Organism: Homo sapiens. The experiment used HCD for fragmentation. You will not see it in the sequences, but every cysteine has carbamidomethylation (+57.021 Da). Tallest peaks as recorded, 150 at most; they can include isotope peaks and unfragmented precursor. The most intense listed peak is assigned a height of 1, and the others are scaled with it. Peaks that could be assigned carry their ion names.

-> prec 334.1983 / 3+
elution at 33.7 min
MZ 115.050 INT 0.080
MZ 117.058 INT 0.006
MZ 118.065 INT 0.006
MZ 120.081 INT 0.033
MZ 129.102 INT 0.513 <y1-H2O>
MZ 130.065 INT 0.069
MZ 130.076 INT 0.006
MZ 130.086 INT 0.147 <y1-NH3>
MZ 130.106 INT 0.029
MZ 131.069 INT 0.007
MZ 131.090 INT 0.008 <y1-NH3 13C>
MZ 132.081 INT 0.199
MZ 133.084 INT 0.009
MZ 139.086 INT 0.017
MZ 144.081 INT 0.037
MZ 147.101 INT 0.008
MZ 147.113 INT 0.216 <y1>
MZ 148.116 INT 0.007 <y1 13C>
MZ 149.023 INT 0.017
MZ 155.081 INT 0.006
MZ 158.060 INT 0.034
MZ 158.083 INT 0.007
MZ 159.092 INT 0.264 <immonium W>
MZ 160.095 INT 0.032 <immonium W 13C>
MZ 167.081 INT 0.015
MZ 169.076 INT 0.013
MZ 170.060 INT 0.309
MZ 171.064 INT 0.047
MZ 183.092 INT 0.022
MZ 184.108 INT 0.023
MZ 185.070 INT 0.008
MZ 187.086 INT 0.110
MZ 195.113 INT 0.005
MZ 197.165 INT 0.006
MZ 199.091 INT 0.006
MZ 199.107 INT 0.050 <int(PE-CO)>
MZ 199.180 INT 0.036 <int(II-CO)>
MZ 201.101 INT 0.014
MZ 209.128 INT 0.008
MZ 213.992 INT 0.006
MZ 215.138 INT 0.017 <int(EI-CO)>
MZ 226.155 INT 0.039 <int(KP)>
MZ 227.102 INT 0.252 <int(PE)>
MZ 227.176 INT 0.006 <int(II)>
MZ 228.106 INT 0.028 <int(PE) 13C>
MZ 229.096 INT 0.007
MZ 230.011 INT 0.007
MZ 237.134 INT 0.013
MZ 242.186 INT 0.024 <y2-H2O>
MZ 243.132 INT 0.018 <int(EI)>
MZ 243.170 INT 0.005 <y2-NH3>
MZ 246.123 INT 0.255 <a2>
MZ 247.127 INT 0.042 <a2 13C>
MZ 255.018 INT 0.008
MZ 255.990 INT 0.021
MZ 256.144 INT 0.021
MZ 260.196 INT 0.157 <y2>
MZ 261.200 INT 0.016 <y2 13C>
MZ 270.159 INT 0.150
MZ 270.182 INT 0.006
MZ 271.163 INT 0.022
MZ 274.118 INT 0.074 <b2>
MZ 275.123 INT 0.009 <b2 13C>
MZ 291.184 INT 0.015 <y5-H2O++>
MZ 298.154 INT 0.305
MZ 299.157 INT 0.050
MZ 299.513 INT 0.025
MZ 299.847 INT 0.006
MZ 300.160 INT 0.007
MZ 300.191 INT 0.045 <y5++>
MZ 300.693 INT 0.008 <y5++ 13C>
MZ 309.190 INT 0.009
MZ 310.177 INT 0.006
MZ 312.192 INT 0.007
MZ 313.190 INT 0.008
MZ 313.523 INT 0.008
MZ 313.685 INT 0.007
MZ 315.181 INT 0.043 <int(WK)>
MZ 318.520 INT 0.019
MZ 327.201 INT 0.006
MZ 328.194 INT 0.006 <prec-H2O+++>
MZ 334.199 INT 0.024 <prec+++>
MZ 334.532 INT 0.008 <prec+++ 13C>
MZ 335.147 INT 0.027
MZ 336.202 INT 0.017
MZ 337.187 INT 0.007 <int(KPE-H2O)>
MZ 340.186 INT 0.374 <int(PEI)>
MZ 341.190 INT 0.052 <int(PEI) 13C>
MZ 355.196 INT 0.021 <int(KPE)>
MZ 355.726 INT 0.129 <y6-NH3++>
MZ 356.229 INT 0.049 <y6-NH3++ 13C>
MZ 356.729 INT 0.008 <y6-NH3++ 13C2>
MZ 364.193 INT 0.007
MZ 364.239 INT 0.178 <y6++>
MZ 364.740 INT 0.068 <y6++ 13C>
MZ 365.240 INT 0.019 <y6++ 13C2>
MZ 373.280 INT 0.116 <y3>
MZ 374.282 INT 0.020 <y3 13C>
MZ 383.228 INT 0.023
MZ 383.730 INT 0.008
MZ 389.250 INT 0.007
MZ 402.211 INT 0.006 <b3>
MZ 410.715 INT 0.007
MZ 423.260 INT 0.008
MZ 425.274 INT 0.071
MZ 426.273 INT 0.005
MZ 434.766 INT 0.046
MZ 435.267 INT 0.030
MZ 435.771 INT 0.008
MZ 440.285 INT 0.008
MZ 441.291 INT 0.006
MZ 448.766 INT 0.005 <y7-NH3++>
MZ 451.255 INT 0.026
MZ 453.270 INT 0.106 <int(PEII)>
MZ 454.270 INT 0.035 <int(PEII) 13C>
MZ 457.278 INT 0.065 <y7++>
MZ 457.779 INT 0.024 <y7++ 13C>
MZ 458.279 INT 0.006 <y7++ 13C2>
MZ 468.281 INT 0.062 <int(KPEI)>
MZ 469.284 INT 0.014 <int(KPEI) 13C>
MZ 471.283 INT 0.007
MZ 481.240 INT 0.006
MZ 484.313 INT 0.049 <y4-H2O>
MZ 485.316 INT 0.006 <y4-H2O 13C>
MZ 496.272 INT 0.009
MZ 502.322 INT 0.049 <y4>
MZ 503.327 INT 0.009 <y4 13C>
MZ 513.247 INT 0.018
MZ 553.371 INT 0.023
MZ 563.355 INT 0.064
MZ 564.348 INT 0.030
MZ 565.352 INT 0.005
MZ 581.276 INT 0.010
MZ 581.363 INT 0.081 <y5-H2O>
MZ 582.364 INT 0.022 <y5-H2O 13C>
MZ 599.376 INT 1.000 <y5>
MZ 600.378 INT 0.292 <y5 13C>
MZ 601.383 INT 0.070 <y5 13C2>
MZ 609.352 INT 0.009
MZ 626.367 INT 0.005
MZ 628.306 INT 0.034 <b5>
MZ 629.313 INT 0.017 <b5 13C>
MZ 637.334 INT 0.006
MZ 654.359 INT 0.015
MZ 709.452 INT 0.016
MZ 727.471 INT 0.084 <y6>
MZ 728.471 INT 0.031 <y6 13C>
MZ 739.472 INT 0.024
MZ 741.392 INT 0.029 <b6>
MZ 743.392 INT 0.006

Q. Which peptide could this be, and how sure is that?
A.
1) SWKPEIIK - 0.99

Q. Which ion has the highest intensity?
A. m/z 599.376 corresponds to y5, i.e. the last 5 residues (PEIIK), charge 1+.

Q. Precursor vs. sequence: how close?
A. A theoretical m/z of 334.1990 puts the error at -2.2 ppm.